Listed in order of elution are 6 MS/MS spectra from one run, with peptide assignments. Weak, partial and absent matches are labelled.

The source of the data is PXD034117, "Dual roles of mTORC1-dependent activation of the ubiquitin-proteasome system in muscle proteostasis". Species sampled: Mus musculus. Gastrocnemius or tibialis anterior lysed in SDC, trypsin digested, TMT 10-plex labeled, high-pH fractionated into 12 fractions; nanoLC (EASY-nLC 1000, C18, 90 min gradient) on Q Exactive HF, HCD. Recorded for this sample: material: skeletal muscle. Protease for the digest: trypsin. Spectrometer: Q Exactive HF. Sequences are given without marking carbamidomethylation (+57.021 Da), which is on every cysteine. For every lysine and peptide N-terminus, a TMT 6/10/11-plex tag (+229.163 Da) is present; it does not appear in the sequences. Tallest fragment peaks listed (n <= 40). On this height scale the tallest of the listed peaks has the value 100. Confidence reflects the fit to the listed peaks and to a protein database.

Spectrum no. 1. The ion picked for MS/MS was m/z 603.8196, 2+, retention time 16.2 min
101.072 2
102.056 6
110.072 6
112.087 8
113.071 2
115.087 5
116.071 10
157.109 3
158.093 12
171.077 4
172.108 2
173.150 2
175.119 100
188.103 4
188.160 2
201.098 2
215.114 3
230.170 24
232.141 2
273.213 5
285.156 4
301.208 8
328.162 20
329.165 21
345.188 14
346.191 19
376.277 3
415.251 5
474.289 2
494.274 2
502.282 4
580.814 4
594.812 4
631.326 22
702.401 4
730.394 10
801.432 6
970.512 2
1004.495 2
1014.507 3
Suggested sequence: not identified

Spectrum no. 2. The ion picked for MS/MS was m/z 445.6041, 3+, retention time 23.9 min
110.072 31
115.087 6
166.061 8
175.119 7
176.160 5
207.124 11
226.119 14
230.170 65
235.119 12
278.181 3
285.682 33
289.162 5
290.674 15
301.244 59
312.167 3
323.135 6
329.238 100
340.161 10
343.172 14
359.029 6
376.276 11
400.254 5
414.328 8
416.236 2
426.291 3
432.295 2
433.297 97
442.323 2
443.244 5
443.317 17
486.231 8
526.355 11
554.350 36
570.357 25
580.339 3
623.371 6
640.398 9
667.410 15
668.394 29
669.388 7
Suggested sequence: VPQNPHGK (prob. 0.90)
Fragment ions: 376.276 -> y(1), 433.297 -> y(2), 570.357 -> y(3), 285.682 -> y(3)++, 667.410 -> y(4), 329.238 -> b(1), 426.291 -> b(2), 554.350 -> b(3), 668.394 -> b(4), 443.244 -> b(6)-NH3++, 301.244 -> a(1), 526.355 -> a(3), 640.398 -> a(4), 207.124 -> internal-PH-CO, 226.119 -> internal-PQ, 235.119 -> internal-PH, 340.161 -> internal-PQN, 110.072 -> immonium H, 230.170 -> tag ion

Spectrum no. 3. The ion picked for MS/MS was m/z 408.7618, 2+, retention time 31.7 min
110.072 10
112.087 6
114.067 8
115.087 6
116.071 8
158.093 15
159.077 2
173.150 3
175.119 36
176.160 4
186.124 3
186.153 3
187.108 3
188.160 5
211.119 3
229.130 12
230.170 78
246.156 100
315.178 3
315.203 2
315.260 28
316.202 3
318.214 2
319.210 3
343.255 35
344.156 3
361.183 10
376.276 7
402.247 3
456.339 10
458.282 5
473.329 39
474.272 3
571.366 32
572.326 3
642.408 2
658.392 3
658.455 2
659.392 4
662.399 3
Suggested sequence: none found

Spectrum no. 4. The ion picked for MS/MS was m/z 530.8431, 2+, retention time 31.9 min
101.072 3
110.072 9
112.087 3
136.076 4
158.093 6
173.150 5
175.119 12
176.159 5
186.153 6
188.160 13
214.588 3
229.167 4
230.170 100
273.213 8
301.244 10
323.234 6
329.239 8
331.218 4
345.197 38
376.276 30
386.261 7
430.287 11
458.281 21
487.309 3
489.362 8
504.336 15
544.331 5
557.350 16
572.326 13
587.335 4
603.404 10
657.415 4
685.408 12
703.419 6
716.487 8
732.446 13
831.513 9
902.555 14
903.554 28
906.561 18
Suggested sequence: unassigned

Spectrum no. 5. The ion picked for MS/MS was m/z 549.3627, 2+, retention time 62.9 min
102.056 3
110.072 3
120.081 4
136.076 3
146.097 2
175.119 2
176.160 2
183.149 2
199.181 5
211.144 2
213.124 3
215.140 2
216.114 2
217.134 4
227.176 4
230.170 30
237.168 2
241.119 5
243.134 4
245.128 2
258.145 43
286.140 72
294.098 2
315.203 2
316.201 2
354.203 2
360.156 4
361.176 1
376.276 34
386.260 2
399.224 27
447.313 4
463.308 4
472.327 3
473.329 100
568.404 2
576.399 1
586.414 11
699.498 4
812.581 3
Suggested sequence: no reliable match

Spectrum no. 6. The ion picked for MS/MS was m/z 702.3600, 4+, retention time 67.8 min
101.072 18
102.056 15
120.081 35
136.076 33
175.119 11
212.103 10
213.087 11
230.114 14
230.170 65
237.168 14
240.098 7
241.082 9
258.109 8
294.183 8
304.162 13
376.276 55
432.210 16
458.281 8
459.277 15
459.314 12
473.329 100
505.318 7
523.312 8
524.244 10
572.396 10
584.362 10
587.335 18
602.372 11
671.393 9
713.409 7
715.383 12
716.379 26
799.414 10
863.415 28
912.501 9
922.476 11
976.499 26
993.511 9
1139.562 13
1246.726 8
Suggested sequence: no confident match